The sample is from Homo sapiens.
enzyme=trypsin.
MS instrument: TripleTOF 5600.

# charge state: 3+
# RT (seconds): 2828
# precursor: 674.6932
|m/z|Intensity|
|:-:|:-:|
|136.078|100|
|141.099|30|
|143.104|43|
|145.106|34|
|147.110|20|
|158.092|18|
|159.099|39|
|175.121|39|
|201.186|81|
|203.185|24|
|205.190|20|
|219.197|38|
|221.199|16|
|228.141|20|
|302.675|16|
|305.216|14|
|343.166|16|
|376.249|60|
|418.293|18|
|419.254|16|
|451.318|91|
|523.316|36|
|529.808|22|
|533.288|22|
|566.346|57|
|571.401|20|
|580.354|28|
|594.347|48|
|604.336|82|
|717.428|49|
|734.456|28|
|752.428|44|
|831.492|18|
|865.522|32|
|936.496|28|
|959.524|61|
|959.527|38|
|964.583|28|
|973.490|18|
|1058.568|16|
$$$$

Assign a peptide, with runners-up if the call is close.
* (itraq8)-AFALNDLDDYEK(itraq8) - 0.99

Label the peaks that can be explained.
mz,ion
136.078,Imm-Y
376.249,b1
451.318,y1
523.316,b2
580.354,y2
594.347,b3
936.496,b6
973.490,y5

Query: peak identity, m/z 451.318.
The ion at m/z 451.318 is y1, corresponding to the last residue (K), charge 1+.